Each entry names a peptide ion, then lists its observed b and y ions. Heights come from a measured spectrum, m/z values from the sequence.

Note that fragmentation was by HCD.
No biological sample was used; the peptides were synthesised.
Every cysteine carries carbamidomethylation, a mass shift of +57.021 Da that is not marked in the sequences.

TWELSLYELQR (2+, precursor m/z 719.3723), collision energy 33
175.12 14 y1
288.13 96 b2
303.18 8 y2
411.23 1 y6 2+
416.26 17 y3
417.18 44 b3
530.26 4 b4
545.30 20 y4
617.29 2 b5
668.85 1 y10 2+
708.37 47 y5
730.38 1 b6
821.45 32 y6
893.44 1 b7
908.48 92 y7
1021.57 69 y8
1135.57 1 b9
1150.61 100 y9
1336.69 1 y10

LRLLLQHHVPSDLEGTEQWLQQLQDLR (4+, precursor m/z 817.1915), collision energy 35
175.12 29 y1
270.19 4 b2
288.20 100 y2
403.23 21 y3
437.78 3 b7 2+
470.61 4 b12 3+
496.36 4 b4
506.31 39 b8 2+
508.30 1 b13 3+
531.29 30 y4
551.31 2 b14 3+
555.85 32 b9 2+
570.32 2 b15 3+
604.00 2 b16 3+
604.37 2 b10 2+
609.44 6 b5
644.37 33 y5
647.02 1 b17 3+
647.89 2 b11 2+
705.40 41 b12 2+
737.50 13 b6
761.95 19 b13 2+
772.43 36 y6
779.40 1 y12 2+
826.47 22 b14 2+
854.98 13 b15 2+
874.56 35 b7
900.49 64 y7
905.50 6 b16 2+
970.02 15 b17 2+
1011.62 26 b8
1013.57 41 y8
1034.05 22 b18 2+
1110.69 67 b9
1127.09 3 b19 2+
1183.63 3 b20 2+
1199.65 20 y9
1247.66 2 b21 2+
1311.69 2 b22 2+
1327.71 4 y10
1409.80 4 b12
1522.89 1 b13

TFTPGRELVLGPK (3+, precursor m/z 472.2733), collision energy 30
147.11 5 y1
244.17 10 y2
249.12 20 b2
301.19 13 y3
350.17 2 b3
414.27 6 y4
484.80 5 y9 2+
513.34 2 y5
533.32 78 y10 2+
583.85 100 y11 2+
657.38 17 y12 2+
660.35 1 b6
755.47 2 y7

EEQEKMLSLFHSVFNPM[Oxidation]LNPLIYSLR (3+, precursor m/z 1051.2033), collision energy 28
175.12 18 y1
259.09 9 b2
375.24 17 y3
516.19 16 b4
538.30 35 y4
651.38 12 y5
666.87 100 y11 2+
686.83 18 b11 2+
730.35 35 b12 2+
775.33 14 b6
779.88 25 b13 2+
853.42 32 b14 2+
861.52 82 y7
888.41 31 b7
910.44 89 b15 2+
959.01 14 y16 2+
975.56 44 y8
1088.65 26 y9
1146.05 14 b19 2+
1332.73 86 y11
1446.78 31 y12
1593.85 27 y13

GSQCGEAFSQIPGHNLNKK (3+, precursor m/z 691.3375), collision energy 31
145.06 8 b2
147.11 18 y1
273.12 5 b3
275.21 5 y2
389.25 5 y3
433.15 7 b4
454.26 34 y8 2+
510.80 8 y9 2+
574.83 4 y10 2+
618.35 14 y11 2+
727.40 23 y13 2+
810.46 6 y7
820.43 45 y15 2+
900.45 37 y16 2+
907.51 100 y8
1020.59 7 y9
1235.69 6 y11

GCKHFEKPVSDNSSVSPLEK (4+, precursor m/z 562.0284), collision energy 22
147.11 17 y1
243.65 6 y4 2+
287.17 16 y5 2+
336.70 10 y6 2+
380.22 11 y7 2+
423.73 6 y8 2+
429.20 22 b11 3+
467.22 10 b12 3+
480.75 6 y9 2+
486.29 28 y4
496.23 27 b13 3+
525.24 49 b14 3+
539.28 10 y15 3+
542.27 5 b9 2+
573.32 100 y5
585.79 6 b10 2+
587.27 15 b16 3+
633.99 82 y17 3+
643.30 10 b11 2+
672.39 56 y6
743.84 13 b13 2+
759.42 35 y7
787.36 26 b14 2+
836.89 8 b15 2+
880.41 6 b16 2+

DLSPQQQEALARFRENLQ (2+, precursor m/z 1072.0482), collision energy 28
147.08 2 y1
229.12 1 b2
260.16 1 y2
316.15 1 b3
609.34 5 y10 2+
659.35 1 y5
669.32 1 b6
737.89 1 y12 2+
797.38 1 b7
801.92 2 y13 2+
806.42 3 y6
820.93 5 b14 2+
865.95 1 y14 2+
885.45 6 b15 2+
914.48 8 y15 2+
926.42 2 b8
942.47 5 b16 2+
957.99 6 y16 2+
997.46 1 b9
999.01 10 b17 2+
1014.53 100 y17 2+
1110.54 1 b10
1217.67 3 y10
1337.68 1 b12

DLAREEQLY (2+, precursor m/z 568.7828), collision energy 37
182.08 82 y1
229.12 19 b2
295.17 16 y2
300.16 4 b3
357.67 3 b6 2+
421.70 1 b7 2+
456.26 10 b4
478.25 1 b8 2+
585.30 8 b5
714.34 68 b6
837.41 3 y6
842.40 100 b7
908.45 12 y7
955.48 11 b8